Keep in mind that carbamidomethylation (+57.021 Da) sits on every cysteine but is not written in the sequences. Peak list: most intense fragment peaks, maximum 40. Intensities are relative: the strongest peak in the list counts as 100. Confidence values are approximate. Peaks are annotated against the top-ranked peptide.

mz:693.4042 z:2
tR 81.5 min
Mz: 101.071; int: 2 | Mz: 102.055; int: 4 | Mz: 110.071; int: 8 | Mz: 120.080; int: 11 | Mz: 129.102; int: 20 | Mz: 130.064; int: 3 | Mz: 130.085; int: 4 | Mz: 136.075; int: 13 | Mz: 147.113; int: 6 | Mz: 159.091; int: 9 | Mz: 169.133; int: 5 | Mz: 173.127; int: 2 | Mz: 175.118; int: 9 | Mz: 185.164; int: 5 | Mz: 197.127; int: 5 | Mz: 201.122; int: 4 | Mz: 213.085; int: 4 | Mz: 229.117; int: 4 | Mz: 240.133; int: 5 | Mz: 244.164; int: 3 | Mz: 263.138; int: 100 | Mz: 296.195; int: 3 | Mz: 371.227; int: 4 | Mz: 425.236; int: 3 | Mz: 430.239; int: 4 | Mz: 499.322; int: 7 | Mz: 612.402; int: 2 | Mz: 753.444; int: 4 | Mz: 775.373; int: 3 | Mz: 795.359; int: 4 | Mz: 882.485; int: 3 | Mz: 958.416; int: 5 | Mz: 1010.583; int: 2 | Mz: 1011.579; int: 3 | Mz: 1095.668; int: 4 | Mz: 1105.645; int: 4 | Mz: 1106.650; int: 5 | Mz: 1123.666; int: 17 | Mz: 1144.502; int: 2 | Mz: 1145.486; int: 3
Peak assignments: 263.138 y2+ | 371.227 b3+ | 499.322 b4+ | 1010.583 b9+ | 1123.666 b10+ | 1106.650 b10-NH3+ | 1095.668 a10+ | 169.133 internal PV-CO | 173.127 internal SL-CO | 197.127 internal PV | 201.122 internal SL | 229.117 internal VE | 296.195 internal PVV | 425.236 internal PVVE | 102.055 imm E | 120.080 imm F
Sequences that fit:
#1 KLEKPVVESLPF (0.75)
#2 another sequence or form (0.25)

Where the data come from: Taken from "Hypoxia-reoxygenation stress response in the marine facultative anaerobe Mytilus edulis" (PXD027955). organism=Mytilus edulis. Sample details: material: digestive gland mitochondria; extract: phosphoprotein enrichment; treatment: normoxic control. Digested with trypsin. Tandem mass spectra were obtained on Q Exactive.